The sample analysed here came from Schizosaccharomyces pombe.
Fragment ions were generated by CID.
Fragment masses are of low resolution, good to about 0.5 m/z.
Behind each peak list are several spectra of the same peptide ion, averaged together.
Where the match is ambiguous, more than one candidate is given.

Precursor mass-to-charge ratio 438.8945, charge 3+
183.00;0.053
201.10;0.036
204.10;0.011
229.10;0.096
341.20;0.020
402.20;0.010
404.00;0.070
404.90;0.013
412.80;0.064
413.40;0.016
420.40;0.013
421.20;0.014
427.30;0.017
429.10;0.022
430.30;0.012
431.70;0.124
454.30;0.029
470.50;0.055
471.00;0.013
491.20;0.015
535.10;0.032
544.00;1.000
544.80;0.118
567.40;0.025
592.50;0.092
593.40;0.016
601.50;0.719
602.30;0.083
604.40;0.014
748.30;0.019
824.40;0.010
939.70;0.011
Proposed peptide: IDFDQELLHGK
How sure: secure, 99%
Monoisotopic mass: 1313.6616 Da; Cleavages seen: 6 of 10; Source protein: Leucine aminopeptidase 2 (lap2, O94544); Residues: 27-37; Order not fixed by the main ion series: Q5-E6, L8-K11
Labelled peaks:
ion	m/z
a2	201.10
b2	229.10
y7++	412.80
b7++	431.70
y4	454.30
y8++	470.50
b4	491.20
y9++	544.00
y5	567.40
y10-H2O++	592.50
y10++	601.50
b6	748.30